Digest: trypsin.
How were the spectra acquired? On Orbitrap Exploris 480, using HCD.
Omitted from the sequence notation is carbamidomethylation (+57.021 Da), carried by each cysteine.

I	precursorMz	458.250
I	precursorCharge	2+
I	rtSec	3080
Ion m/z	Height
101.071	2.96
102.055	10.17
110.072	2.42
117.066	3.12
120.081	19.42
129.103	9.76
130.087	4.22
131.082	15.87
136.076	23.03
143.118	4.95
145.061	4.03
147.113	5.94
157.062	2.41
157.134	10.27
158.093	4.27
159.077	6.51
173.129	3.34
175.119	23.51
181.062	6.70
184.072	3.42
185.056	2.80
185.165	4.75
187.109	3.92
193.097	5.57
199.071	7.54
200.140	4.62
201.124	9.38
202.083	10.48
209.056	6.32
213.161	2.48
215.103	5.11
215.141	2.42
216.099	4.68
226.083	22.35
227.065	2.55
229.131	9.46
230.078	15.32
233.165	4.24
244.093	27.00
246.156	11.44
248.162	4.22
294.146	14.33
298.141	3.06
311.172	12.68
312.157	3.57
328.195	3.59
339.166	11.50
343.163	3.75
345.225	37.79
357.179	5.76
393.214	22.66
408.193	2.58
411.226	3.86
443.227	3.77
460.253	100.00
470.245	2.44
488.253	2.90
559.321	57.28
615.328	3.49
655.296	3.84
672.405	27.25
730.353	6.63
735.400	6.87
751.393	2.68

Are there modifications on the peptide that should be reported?
None to report.

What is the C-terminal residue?
That is arginine (R).

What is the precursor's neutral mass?
Neutral mass = 2 × (m/z − 1.00728) = 914.485 Da.

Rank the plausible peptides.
{"ENLVDVAR": "99%"}

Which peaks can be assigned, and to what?
175.12 [y1] | 246.16 [y2] | 345.23 [y3] | 460.25 [y4] | 559.32 [y5] | 672.41 [y6] | 244.09 [b2] | 357.18 [b3] | 158.09 [y1-NH3] | 229.13 [y2-NH3] | 328.20 [y3-NH3] | 443.23 [y4-NH3] | 226.08 [b2-H2O] | 227.07 [b2-NH3] | 339.17 [b3-H2O] | 102.06 [a1] | 216.10 [a2] | 185.17 [int(LV-CO)] | 187.11 [int(VD-CO)] | 213.16 [int(LV)] | 215.10 [int(VD)]

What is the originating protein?
Chaperonin subunit 6a zeta (692796, Q2F6C3), residues 146 to 153.